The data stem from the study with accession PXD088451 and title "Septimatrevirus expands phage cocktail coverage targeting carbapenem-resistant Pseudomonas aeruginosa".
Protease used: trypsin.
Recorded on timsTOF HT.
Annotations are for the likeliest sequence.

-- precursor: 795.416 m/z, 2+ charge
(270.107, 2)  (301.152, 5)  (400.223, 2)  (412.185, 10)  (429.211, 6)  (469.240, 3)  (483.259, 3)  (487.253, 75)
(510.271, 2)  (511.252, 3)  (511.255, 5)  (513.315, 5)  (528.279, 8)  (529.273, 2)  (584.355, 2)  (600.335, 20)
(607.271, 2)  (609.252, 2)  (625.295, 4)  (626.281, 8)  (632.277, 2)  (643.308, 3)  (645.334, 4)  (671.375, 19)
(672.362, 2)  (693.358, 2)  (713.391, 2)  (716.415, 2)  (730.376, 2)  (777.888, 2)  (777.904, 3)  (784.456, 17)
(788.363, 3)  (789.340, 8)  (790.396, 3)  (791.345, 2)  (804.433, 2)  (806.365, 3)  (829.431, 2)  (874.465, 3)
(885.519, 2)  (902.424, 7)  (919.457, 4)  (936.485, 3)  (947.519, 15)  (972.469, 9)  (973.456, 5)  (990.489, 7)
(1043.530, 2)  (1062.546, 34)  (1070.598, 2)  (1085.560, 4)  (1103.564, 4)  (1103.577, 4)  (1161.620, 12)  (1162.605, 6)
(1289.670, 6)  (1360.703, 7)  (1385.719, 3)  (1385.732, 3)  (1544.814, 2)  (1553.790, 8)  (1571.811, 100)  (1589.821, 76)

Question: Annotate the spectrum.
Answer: 487.253 [y5]; 600.335 [y6 +L]; 671.375 [y7 +A]; 784.456 [y8 +L]; 947.519 [y9 +Y]; 1062.546 [y10 +D]; 1161.620 [y11 +V]; 1289.670 [y12 +Q]; 645.334 [y12++]; 1360.703 [y13 +A]; 301.152 [b3 +QTA]; 429.211 [b4 +Q]; 528.279 [b5 +V]; 643.308 [b6 +D]; 806.365 [b7 +Y]; 919.457 [b8 +L]; 990.489 [b9 +A]; 1103.577 [b10 +L]; 469.240 [y5-H2O]; 412.185 [b4-NH3]; 510.271 [b5-H2O]; 511.252 [b5-NH3]; 625.295 [b6-H2O]; 626.281 [b6-NH3]; 788.363 [b7-H2O]; 789.340 [b7-NH3]; 902.424 [b8-NH3]; 972.469 [b9-H2O]; 973.456 [b9-NH3]; 1085.560 [b10-H2O]; 1589.821 [parent]; 270.107 [int PGD]; 400.223 [int TAQV]

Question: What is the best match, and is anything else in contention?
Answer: QTAQVDYLALPGDAK
ID confidence: 99%
Probably co-isolated: TTWENATLSAPQLR, 2+, precursor 794.41. Ions: 513.315 [y4]; 584.355 [y5]; 885.519 [y8]; 1070.598 [y10]; 1385.719 [y12]